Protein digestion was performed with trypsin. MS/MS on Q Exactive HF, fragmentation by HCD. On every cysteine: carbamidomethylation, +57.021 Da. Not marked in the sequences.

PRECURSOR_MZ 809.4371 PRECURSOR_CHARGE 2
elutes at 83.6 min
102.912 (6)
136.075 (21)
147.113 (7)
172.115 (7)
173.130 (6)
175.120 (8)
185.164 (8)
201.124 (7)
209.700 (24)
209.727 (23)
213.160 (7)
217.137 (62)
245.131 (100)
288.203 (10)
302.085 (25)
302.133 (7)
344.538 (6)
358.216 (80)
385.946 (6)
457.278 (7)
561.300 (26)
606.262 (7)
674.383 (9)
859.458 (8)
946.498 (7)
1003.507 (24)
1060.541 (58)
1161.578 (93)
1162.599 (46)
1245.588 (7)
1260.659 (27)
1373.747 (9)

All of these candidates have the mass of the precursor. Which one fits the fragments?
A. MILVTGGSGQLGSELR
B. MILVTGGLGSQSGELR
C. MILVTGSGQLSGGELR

The answer is A, MILVTGGSGQLGSELR. Count of matched b and y ions: 14 for A, 12 for B and 11 for C.

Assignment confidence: 0.99
Peaks accounted for: 173.130 internal VT-CO | 175.120 y1 | 185.164 internal LV-CO | 201.124 internal VT | 213.160 internal LV | 217.137 a2 | 245.131 b2 | 288.203 y2 | 358.216 b3 | 457.278 b4 | 561.300 y5 | 674.383 y6 | 859.458 y8 | 946.498 y9 | 1003.507 y10 | 1060.541 y11 | 1161.578 y12 | 1260.659 y13 | 1373.747 y14